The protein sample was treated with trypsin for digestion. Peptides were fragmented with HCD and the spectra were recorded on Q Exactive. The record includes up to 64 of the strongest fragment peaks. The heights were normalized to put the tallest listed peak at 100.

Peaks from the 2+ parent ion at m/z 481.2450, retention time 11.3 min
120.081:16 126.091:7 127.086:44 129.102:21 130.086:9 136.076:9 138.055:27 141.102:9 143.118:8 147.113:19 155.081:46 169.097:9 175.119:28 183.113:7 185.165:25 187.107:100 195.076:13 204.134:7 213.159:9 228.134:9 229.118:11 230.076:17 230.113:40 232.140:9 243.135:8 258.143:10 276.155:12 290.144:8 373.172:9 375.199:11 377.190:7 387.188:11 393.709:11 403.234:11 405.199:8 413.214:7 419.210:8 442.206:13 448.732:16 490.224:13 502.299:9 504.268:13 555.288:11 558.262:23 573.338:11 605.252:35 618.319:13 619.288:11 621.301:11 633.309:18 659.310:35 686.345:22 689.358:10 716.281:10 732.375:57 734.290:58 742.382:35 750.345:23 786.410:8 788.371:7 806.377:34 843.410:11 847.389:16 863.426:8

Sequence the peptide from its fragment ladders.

Precursor record: m/z 481.2450 | charge 2+ | neutral mass 960.475 Da.

The y-ion series, read from the C-terminus, with a start of 19.018 (water plus a proton):
y1 147.113: +128.095 = K
y2 276.155: +129.042 = E
y3 405.199: +129.044 = E
y4 504.268: +99.069 = V
y5 633.309: +129.041 = E
y6 732.375: +99.066 = V
From: last y ion; to: whole peptide (MH+); difference: 229.11 = a gap consistent with Q + T

So far the sequence reads [gap 229.11]VEVEEK, with masses in place of the unread parts.

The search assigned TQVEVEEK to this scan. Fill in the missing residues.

229.11 = TQ (calculated 229.106)
Its calculated mass is 960.476 Da, and the precursor gives 960.475.

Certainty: almost certain, 99%
Interpreted peaks: y6 at 732.38, b2 at 230.11, y1-H2O at 129.10, y1 at 147.11, y5 at 633.31, y4 at 504.27, y2 at 276.16, y3-H2O at 387.19, y7-NH3 at 843.41, y2-H2O at 258.14, y1-NH3 at 130.09, y3 at 405.20